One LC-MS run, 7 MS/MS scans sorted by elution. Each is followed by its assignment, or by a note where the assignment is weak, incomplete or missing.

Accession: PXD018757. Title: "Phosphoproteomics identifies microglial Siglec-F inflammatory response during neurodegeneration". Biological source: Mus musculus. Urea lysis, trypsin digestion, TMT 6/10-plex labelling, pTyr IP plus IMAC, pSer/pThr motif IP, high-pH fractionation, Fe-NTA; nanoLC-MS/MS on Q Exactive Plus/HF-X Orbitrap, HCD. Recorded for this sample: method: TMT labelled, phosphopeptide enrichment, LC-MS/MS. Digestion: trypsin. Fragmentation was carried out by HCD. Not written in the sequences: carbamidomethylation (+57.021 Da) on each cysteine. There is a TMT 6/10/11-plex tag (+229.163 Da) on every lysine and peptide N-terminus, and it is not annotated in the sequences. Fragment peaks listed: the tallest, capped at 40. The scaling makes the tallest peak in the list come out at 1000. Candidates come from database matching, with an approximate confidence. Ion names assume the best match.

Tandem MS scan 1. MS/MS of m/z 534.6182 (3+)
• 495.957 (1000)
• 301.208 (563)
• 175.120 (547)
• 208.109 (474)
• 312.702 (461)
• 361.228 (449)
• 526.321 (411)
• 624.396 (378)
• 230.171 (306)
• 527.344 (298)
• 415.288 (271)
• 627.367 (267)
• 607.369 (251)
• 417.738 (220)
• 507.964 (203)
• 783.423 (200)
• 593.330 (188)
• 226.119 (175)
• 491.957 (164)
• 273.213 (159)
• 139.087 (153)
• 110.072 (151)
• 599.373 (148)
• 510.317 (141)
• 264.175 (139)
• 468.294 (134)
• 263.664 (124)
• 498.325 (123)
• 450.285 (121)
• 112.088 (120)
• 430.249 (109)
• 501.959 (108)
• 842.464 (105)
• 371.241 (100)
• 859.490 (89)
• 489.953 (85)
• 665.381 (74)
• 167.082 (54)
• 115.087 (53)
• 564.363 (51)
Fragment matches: y1 +R at 175.120 | y4 +PVR at 527.344 | y4 2+ at 264.175 | y5 +P at 624.396 | y5 2+ at 312.702 | y6 2+ +P at 361.228 | b1 +A at 301.208 | b3 +PQ at 526.321 | b4 +T at 627.367 | y4-NH3 at 510.317 | y5-NH3 at 607.369 | b6-H3PO4 at 783.423 | b11-H3PO4 2+ at 665.381 | a1 at 273.213 | a3 at 498.325 | a4 at 599.373 | precursor-H3PO4 3+ at 501.959 | PQ internal at 226.119 | PPVR internal at 450.285 | imm(R-NH3) at 112.088 | tag ion at 230.171
Interpretation: APQTSS(ph)PPPVRR
Conf.: moderate
Not ruled out: APQTS(ph)SPPPVRR - very weak
Same sequence; the site is what is uncertain.
Neutral mass: 1600.833 Da

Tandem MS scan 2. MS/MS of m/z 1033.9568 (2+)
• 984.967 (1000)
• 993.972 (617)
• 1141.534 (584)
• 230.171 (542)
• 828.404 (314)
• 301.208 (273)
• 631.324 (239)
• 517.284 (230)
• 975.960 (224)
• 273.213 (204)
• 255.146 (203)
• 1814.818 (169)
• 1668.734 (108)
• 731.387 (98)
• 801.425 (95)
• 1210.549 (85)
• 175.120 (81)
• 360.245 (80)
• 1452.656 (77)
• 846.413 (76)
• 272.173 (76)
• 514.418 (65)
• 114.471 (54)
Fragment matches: y1 +R at 175.120 | y2 +P at 272.173 | y10 at 1141.534 | b1 +A at 301.208 | b3 +SE at 517.284 | b4 +N at 631.324 | y2-NH3 at 255.146 | y11-H3PO4 at 1210.549 | y13-H3PO4 at 1452.656 | y15-H3PO4 at 1668.734 | b6-H3PO4 at 828.404 | a1 at 273.213 | a2 at 360.245 | precursor-H3PO4 2+ at 984.967 | tag ion at 230.171
Interpretation: ASENQS(ph)PSSSNYFSPR
Conf.: strong
Neutral mass: 2065.899 Da

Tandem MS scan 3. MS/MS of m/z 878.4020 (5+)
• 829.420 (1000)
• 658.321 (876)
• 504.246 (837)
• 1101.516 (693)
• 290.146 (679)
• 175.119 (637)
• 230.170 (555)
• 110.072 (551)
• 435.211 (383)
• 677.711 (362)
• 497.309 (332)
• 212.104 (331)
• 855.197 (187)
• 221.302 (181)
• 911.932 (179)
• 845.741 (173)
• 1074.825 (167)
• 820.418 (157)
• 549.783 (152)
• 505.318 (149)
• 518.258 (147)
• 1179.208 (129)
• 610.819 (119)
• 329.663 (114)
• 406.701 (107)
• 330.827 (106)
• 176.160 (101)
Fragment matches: y1 +R at 175.119 | y2 +D at 290.146 | y4 +ID at 518.258 | y8 2+ at 610.819 | b3 +GGC at 504.246 | b5 +PG at 658.321 | b23 2+ at 1101.516 | y14-H3PO4 2+ at 911.932 | GPG internal at 212.104 | imm(H) at 110.072 | tag ion at 230.170
Interpretation: GGCPGPGGAGAPPPREGEAAGGDHETES(ph)TSDKETDIDDR
Conf.: very weak
Not ruled out: GGCPGPGGAGAPPPREGEAAGGDHETESTS(ph)DKETDIDDR - very weak; GGCPGPGGAGAPPPREGEAAGGDHETEST(ph)SDKETDIDDR - very weak; GGCPGPGGAGAPPPREGEAAGGDHET(ph)ESTSDKETDIDDR - very weak
Same sequence; the site is what is uncertain.
Neutral mass: 4386.974 Da

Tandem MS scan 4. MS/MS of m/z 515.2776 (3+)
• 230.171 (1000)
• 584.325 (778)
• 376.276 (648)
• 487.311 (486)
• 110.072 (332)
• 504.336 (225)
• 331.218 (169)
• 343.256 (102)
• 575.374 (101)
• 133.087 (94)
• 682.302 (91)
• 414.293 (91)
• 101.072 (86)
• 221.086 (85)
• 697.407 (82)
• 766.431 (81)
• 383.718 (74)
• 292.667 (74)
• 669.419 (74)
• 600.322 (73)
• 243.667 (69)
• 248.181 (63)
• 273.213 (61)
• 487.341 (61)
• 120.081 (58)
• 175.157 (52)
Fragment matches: y1 +K at 376.276 | y2 +Q at 504.336 | y3 +A at 575.374 | b1 +L at 343.256 | b4 +GS(ph)D at 682.302 | y2-NH3 at 487.311 | b4-H3PO4 at 584.325 | b5-H3PO4 at 697.407 | imm(Q) at 101.072 | tag ion at 230.171
Interpretation: LGS(ph)DLSSAQK
Conf.: very strong
Neutral mass: 1542.811 Da

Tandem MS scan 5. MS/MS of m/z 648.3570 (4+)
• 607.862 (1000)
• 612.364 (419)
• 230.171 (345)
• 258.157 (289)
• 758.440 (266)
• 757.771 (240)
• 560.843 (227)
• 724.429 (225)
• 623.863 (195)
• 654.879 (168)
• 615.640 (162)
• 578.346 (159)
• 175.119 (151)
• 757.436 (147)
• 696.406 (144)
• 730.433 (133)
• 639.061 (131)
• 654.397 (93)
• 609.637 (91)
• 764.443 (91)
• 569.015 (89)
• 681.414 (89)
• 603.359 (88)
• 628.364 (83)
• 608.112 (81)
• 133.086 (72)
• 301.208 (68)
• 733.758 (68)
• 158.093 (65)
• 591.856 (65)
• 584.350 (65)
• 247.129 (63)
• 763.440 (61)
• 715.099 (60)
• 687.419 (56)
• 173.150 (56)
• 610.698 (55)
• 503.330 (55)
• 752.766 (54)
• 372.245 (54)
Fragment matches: y1 +R at 175.119 | y8 2+ at 623.863 | b1 +A at 301.208 | b2 +A at 372.245 | b5 2+ +YLK at 503.330 | b6 2+ +D at 560.843 | y1-NH3 at 158.093 | y2-CH4SO at 258.157 | y6-CH4SO at 696.406 | y8-CH4SO 2+ at 591.856 | tag ion at 230.171
Interpretation: AAYLKDGS(ph)KEPIVEM(ox)R
Conf.: strong
Neutral mass: 2589.399 Da

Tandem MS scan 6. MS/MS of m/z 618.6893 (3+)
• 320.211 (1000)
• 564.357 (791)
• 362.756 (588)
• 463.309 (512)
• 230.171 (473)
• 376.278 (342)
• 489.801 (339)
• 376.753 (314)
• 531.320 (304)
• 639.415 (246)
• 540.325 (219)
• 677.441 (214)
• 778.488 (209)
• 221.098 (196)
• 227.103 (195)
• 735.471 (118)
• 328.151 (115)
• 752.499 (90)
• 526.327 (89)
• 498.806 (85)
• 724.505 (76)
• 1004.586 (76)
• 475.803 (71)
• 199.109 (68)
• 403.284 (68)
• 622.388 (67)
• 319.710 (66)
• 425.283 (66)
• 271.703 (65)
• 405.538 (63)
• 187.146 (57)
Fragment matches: y1 +K at 376.278 | y2 +S at 463.309 | y3 +T at 564.357 | y4 +L at 677.441 | y5 +T at 778.488 | y7 +PE at 1004.586 | b4-H3PO4 at 639.415 | b4-H3PO4 2+ at 320.211 | b5-H3PO4 at 752.499 | b5-H3PO4 2+ at 376.753 | b6-H3PO4 2+ at 425.283 | b7-H3PO4 2+ at 489.801 | b8-H3PO4 2+ at 540.325 | PE-CO internal at 199.109 | PE internal at 227.103 | PET internal at 328.151 | tag ion at 230.171
Interpretation: RALS(ph)LPETLTSK
Conf.: very strong
Neutral mass: 1853.046 Da

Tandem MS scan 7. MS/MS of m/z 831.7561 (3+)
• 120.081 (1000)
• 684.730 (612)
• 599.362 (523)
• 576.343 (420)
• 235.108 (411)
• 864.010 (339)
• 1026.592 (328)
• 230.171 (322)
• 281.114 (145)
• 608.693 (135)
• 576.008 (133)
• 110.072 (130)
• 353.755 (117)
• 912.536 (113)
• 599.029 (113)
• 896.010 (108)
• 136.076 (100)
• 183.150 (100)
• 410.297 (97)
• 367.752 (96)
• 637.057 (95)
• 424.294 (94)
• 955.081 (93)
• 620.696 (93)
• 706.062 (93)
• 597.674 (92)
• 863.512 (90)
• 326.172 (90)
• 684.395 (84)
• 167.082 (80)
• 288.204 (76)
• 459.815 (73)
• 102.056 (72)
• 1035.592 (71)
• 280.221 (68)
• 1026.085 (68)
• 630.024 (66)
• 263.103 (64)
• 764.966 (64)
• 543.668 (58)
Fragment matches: y2 +FD at 281.114 | b2 2+ +KF at 367.752 | b3 2+ +L at 424.294 | b4 2+ +A at 459.815 | y2-H2O at 263.103 | PLD internal at 326.172 | imm(E) at 102.056 | imm(F) at 120.081 | tag ion at 230.171
Interpretation: KFLALM(ox)REEGAS(ph)PLDFD
Conf.: strong
Neutral mass: 2492.246 Da